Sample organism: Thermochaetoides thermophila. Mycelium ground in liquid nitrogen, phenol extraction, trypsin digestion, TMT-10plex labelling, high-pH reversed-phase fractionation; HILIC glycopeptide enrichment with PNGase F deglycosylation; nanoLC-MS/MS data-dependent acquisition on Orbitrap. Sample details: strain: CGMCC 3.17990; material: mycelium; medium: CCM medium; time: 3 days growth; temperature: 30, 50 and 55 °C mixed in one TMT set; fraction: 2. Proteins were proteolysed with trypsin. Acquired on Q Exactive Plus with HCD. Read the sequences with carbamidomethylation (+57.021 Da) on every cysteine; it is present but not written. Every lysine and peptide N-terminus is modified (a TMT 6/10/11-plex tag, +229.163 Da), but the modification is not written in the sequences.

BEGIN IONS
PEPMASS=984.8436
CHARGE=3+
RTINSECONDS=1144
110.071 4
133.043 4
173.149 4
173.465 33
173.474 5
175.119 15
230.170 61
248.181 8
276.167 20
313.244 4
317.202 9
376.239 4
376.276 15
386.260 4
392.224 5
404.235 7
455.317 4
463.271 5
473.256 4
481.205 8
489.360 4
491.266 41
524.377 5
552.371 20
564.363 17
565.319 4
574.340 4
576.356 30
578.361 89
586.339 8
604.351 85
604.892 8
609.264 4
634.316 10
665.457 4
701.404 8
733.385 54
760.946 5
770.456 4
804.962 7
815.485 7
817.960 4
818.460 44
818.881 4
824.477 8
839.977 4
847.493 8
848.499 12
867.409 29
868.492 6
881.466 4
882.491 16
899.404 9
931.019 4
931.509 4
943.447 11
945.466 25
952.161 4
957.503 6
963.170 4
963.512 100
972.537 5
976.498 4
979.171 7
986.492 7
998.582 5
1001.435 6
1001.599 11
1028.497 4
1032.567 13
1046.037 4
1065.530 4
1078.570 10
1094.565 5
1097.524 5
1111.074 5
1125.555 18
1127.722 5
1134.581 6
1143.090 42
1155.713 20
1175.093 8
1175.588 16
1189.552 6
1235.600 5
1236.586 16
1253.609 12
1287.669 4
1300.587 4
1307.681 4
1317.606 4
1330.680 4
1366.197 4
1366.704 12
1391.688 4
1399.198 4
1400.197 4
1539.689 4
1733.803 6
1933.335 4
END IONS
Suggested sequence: SSSLPPKPPGGGDQPM[Oxidation]PDVGATETR
Posterior probability: 0.99
Modifications: oxidation on M16
Chemical formula: C120[13C]8H208N32[15N]2O43S
Mass error: +0.9 ppm
Bonds covered: 15 of 24
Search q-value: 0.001
Protein match: U2 small nuclear ribonucleoprotein B'-like protein (CTHT_0054050, G0SBL9)
Protein positions: 150-174
Precursor neutral mass: 2951.509 Da
Order taken from the database: P6-K7, P8-G12, P17-D18, G20-E23
Peak labels: y_1 at 175.119 | intact tag at 230.170 | y_2 at 276.167 | b_1 at 317.202 | a_2 at 376.239 | b_2 at 404.235 | internal-PK at 455.317 | a_3 at 463.271 | b_3-18 at 473.256 | internal-PPGGGD at 481.205 | b_3 at 491.266 | internal-PPK at 552.371 | a_4 at 576.356 | b_7(2+) at 578.361 | b_4-18 at 586.339 | b_4 at 604.351 | y_6 at 634.316 | internal-LPPK at 665.457 | b_5 at 701.404 | y_7 at 733.385 | b_12(2+) at 760.946 | b_13(2+) at 818.460 | y_18-64(2+) at 867.409 | b_14(2+) at 882.491 | y_18(2+) at 899.404 | b_15(2+) at 931.019 | y_9 at 945.466 | parent-64(3+) at 963.512 | parent-17(3+) at 979.171 | y_10-64 at 1028.497 | y_11-64 at 1125.555 | a_7 at 1127.722 | y_21-64(2+) at 1143.090 | b_7 at 1155.713 | y_21(2+) at 1175.093 | y_21(2+) isotope at 1175.588 | y_11 at 1189.552 | y_12-64 at 1253.609 | y_12-17 at 1300.587 | y_12 at 1317.606 | b_23-17(2+) at 1330.680 | y_18-64 at 1733.803